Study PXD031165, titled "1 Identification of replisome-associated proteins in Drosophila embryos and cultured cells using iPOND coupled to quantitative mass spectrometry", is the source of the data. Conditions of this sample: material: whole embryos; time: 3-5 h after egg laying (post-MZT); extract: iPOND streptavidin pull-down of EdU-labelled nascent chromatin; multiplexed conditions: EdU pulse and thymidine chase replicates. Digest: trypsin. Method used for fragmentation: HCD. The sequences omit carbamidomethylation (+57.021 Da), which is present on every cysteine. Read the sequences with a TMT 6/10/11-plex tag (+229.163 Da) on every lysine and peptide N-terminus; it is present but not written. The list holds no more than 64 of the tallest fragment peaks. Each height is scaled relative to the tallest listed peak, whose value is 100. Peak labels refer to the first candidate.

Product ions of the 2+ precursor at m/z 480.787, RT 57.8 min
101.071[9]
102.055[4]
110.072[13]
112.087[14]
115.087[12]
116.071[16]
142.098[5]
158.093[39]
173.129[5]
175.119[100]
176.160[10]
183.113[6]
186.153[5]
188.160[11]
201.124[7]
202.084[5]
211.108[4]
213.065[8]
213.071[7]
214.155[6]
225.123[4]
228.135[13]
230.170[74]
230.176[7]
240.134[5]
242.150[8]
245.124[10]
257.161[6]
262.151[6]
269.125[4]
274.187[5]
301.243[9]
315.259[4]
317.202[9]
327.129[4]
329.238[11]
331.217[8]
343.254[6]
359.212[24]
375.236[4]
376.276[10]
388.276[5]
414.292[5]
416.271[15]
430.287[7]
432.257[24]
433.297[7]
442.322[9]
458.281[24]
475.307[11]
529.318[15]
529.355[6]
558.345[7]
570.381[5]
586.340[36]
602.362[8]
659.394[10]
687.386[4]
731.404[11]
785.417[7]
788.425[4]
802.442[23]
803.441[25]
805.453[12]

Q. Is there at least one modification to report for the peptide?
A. No, there is none to report.

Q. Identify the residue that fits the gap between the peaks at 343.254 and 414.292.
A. The separation is 71.038, consistent with alanine (A) at residue mass 71.037.

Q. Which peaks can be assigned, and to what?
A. 175.119: y1 | 274.187: y2 | 375.236: y3 | 432.257: y4 | 343.254: b1 | 414.292: b2 | 529.318: b3 | 586.340: b4 | 687.386: b5 | 158.093: y1-NH3 | 257.161: y2-NH3 | 315.259: a1 | 558.345: a4 | 659.394: a5 | 112.087: R-NH3 immonium | 230.170: intact tag

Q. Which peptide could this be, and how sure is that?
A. LADGTVR (98%)

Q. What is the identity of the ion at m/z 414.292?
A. The peak at m/z 414.292 is b2: the first 2 residues (LA), charge 1+.

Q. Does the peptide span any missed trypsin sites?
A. Count: 0.